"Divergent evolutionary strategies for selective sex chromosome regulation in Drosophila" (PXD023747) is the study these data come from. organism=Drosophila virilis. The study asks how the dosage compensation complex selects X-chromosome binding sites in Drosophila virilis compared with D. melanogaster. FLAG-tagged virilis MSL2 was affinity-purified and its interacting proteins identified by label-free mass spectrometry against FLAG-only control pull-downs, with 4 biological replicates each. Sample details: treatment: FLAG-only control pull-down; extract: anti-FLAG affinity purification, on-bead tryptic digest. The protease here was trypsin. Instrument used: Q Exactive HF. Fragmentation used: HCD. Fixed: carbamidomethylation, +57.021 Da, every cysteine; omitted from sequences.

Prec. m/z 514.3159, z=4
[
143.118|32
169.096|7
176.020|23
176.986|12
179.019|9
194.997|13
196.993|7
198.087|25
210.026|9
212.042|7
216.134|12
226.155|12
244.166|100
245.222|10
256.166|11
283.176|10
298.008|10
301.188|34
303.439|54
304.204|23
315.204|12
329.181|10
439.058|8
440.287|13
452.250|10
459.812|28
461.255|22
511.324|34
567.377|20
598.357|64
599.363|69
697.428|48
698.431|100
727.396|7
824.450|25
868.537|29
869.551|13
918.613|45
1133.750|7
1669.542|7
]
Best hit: SKPAKKPLVLAPPESPVAPK, fairly high, 90%
Modifications: none
Chemical formula: C96H164N24O25
Monoisotopic mass: 2053.2299 Da
Backbone bonds with an ion: 8 of 19
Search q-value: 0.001
Protein: Ribosomal L1 domain-containing protein CG13096 (Dvir\GJ18198, B4M8W4)
Organism: Drosophila virilis
Measured neutral mass: 2053.234 Da
Order not shown by the fragments: S1-K2, P3-A11, P16-V17, P19-K20
Ion assignments: 244.166 [y2] | 598.357 [y6] | 511.324 [y5] | 824.450 [y8] | 461.255 [y9^2] | 567.377 [b11^2] | 226.155 [y2-H2O] | 216.134 [b2] | 315.204 [y3] | 256.166 [y5^2] | 452.250 [y9-H2O^2] | 727.396 [y7] | 1133.750 [b11]